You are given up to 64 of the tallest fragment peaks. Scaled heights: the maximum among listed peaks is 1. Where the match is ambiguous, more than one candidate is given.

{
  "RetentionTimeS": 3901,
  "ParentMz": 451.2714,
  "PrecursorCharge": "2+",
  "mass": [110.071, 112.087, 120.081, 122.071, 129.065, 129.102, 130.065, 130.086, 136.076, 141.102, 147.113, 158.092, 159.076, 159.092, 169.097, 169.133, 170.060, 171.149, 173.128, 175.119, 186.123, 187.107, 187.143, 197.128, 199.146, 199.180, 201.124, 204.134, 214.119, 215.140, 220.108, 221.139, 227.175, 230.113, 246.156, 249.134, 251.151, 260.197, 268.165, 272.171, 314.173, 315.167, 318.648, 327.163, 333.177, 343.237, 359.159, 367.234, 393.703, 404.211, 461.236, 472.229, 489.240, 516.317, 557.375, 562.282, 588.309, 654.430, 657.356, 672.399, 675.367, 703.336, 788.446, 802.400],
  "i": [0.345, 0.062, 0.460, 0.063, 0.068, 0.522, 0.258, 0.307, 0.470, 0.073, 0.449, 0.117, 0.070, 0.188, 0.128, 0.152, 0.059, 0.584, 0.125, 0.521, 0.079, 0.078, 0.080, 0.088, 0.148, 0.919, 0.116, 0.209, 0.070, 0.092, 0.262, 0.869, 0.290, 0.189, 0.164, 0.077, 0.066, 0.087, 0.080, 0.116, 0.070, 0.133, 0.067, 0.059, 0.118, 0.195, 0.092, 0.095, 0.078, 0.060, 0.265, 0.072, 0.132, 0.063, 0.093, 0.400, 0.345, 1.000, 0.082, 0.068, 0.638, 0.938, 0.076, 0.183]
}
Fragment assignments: 147.113 [y1 +K], 204.134 [y2 +G], 333.177 [y3 +E], 404.211 [y4 +A], 461.236 [y5 +G], 562.282 [y6 +T], 675.367 [y7 +L], 788.446 [y8 +I], 227.175 [b2 +LI], 129.102 [y1-H2O], 130.086 [y1-NH3], 186.123 [y2-H2O], 187.107 [y2-NH3], 315.167 [y3-H2O], 657.356 [y7-H2O], 199.180 [a2], 230.113 [TGA internal], 359.159 [TGAE internal]
Candidates:
* LILTGAEGK | secure, 99%
Modifications: none; Formula: C40H72N10O13; Explained intensity: 34%; Order not shown by the fragments: none

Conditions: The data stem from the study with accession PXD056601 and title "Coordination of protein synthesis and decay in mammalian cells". The origin of the sample is Mus musculus. Digestion was done with trypsin. Acquisition: HCD on Orbitrap Exploris 480.